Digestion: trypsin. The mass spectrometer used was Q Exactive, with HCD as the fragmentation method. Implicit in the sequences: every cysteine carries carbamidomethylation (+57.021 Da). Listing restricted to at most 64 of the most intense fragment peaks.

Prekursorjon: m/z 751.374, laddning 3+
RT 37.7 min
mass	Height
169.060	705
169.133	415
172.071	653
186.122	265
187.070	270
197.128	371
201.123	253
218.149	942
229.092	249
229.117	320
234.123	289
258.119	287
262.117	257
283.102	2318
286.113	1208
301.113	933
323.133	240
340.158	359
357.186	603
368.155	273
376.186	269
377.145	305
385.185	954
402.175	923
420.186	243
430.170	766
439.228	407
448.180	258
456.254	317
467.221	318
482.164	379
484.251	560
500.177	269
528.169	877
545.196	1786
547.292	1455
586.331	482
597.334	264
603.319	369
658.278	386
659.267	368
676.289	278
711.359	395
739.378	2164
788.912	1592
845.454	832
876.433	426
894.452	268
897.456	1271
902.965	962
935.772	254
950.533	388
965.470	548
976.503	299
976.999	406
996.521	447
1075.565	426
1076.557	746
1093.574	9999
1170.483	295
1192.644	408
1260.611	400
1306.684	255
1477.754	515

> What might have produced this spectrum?
- EGNFDLVGNNVPVFFNRDAK 99%

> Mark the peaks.
y9 (1093.574), b3-18 (283.102), y13^2 (739.378), b5-18 (545.196), y14^2 (788.912), y9^2 (547.292), y7 (897.456), int GNN (286.113), y16^2 (902.965), y2 (218.149), b3 (301.113), y15^2 (845.454), b4-18 (430.170), y9-17 (1076.557), b2-18 (169.060), int GN (172.071), y13 (1477.754), y8 (996.521), y9-18 (1075.565), int VP-28 (169.133), y10 (1192.644), y17^2 iso1 (976.999), b6-18 (658.278), int VP (197.128), y5 (603.319), b6-17 (659.267), int DL (229.117), int NFD (377.145), y17^2 (976.503), int NF-28 (234.123), b6 (676.289), b2 (187.070), int FDL (376.186), y16-17^2 (894.452), b4 (448.180), int NF (262.117), y11 (1306.684), y2-17 (201.123), int NN (229.092), a4 (420.186)

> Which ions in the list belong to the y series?
y2, y5, y7, y8, y9, y10, y11, y13, y14, y15, y16 and y17.

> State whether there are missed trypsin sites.
The chain stayed uncut after R17, which makes 1.

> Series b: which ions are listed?
b2, b3, b4 and b6.